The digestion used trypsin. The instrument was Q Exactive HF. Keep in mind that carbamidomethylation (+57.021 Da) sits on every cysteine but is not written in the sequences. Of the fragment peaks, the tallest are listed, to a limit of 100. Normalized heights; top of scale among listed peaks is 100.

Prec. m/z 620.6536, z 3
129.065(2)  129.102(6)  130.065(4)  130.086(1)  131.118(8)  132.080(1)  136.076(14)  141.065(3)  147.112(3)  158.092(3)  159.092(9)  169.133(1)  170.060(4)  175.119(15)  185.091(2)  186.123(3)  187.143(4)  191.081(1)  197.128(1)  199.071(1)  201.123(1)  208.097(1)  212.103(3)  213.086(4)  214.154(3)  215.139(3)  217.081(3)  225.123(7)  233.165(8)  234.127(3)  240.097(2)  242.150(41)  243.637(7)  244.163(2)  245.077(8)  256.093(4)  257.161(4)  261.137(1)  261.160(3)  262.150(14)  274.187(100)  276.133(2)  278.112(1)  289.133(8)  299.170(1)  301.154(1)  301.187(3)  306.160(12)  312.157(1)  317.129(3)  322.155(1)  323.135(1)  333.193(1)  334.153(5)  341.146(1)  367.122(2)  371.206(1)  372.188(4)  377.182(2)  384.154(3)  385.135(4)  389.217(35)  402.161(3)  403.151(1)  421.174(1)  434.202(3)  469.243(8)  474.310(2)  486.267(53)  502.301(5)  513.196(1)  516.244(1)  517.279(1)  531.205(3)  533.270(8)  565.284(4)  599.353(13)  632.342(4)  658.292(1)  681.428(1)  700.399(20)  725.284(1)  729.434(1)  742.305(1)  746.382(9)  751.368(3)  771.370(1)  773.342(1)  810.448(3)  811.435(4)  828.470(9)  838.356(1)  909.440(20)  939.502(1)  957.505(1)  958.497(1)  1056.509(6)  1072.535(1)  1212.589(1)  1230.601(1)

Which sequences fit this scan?
IQFIQGTDEQTIPDVR [99%]

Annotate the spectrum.
158.092 = y1-17 | 175.119 = y1 | 185.091 = internal-PD-28 | 187.143 = internal-TI-28 | 197.128 = internal-TI-18 | 199.071 = internal-TD-18 | 213.086 = internal-PD | 214.154 = a2 | 215.139 = internal-TI | 217.081 = internal-TD | 225.123 = b2-17 | 233.165 = internal-FI-28 | 242.150 = b2 | 243.637 = y4(2+) | 245.077 = internal-DE | 257.161 = y2-17 | 261.160 = internal-FI | 274.187 = y2 | 276.133 = internal-QF | 299.170 = internal-IQG | 312.157 = internal-PDV | 371.206 = b3-18 | 372.188 = b3-17 | 389.217 = b3 | 402.161 = internal-QGTD | 469.243 = y4-17 | 474.310 = a4 | 486.267 = y4 | 502.301 = b4 | 517.279 = internal-QFIQ | 599.353 = y5 | 700.399 = y6 | 810.448 = y7-18 | 811.435 = y7-17 | 828.470 = y7 | 939.502 = y8-18 | 957.505 = y8 | 1072.535 = y9 | 1212.589 = y11-18 | 1230.601 = y11

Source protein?
Photosystem II reaction center Psb28 protein (LOC100306491, C6SZM2), residues 71 to 86; the same sequence is also encoded elsewhere (other genes: 1).

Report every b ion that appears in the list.
b2, b3 and b4.